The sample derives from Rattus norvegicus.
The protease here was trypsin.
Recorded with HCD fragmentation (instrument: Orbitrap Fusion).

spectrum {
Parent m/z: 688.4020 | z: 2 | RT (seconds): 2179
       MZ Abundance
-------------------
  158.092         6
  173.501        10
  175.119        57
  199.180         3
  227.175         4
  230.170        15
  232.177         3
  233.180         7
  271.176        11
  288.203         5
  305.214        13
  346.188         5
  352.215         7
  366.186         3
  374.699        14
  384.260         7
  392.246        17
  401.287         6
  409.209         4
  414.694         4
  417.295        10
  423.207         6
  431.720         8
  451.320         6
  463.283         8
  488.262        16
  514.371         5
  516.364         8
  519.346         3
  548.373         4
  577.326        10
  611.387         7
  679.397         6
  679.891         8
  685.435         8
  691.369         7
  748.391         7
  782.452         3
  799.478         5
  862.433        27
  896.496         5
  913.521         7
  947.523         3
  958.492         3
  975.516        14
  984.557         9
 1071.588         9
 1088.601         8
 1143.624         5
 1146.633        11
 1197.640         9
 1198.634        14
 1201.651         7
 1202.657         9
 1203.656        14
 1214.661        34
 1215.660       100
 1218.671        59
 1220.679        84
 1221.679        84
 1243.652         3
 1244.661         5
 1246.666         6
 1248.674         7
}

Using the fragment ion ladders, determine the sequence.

Given a precursor m/z of 688.4020 and a charge of 2+, the neutral mass equals 1374.789 Da.

y ladder, read from the C-terminal end, beginning with water plus a proton (19.018):
y1 175.119: +156.101 = R
y2 288.203: +113.084 = L/I
y3 401.287: +113.084 = L/I
y4 514.371: +113.084 = L/I
y6 685.435: +171.064 = tentatively G + N, order unknown
y7 799.478: +114.043 = N
y8 913.521: +114.043 = N
y9 984.557: +71.036 = A
Spacing between the final y ion and MH+: 391.24 = S with the terminal +304.21

b ions, from the N-terminus, starting at a proton (1.007):
b1 392.246: +391.239 = S with the terminal +304.21
b2 463.283: +71.037 = A
b3 577.326: +114.043 = N
b4 691.369: +114.043 = N
b5 748.391: +57.022 = G
b6 862.433: +114.042 = N
b7 975.516: +113.083 = L/I
b8 1088.601: +113.085 = L/I
Taking water and the last b ion from MH+ leaves 269.19 = tentatively L/I + R, order unknown

The peptide matched here is (+304.21)-SANNGNLLLR; its mass is calculated as 1374.790 Da. These steps cannot tell L from I.

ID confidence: secure
What each peak is:
  158.092 y(1)-NH3
  175.119 y(1)
  271.176 y(2)-NH3
  288.203 y(2)
  305.214 tag ion
  384.260 y(3)-NH3
  392.246 b(1)
  401.287 y(3)
  463.283 b(2)
  514.371 y(4)
  577.326 b(3)
  611.387 y(5)-NH3
  679.397 parent-H2O^2+
  679.891 parent-NH3^2+
  685.435 y(6)
  691.369 b(4)
  748.391 b(5)
  782.452 y(7)-NH3
  799.478 y(7)
  862.433 b(6)
  896.496 y(8)-NH3
  913.521 y(8)
  947.523 a(7)
  958.492 b(7)-NH3
  975.516 b(7)
  984.557 y(9)
  1088.601 b(8)